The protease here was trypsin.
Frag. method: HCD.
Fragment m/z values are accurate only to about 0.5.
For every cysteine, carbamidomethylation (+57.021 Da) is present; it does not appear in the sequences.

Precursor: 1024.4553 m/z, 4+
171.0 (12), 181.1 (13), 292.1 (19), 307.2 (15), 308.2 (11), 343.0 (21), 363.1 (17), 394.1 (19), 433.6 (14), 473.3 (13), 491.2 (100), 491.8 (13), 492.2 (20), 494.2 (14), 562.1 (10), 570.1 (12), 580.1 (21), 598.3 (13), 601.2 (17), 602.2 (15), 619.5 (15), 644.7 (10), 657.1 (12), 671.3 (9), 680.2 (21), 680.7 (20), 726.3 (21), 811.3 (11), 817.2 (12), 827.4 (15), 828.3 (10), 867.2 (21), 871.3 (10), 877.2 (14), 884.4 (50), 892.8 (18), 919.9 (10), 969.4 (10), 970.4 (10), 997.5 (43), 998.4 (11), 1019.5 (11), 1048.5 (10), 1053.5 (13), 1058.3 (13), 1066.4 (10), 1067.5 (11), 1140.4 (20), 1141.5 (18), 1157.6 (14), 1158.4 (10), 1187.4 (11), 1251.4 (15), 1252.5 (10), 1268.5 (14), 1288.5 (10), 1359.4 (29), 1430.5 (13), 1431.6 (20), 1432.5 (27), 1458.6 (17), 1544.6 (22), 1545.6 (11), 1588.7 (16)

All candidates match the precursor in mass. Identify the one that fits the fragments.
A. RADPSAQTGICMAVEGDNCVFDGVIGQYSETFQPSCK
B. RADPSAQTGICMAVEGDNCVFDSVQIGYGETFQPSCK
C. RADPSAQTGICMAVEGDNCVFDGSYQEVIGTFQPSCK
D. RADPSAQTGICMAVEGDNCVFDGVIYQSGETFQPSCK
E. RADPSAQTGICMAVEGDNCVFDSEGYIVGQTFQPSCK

Best fit: D

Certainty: 0.99
Explained peaks: 307.2: y2+, 343.0: b3+, 394.1: y3+, 491.2: y4+, 598.3: b6+, 601.2: y5-H2O+, 644.7: b12++, 680.2: b13++, 726.3: b7+, 827.4: b8+, 828.3: b8+ isotope, 867.2: y7+, 884.4: b9+, 969.4: a10+, 997.5: b10+, 998.4: b10+ isotope, 1053.5: y9+, 1140.4: y10+ or b21++, 1157.6: b11+, 1251.4: y11-NH3+, 1252.5: y11-NH3+ isotope, 1268.5: y11+, 1288.5: b12+, 1431.6: y12+, 1458.6: b14+, 1544.6: y13+, 1545.6: y13+ isotope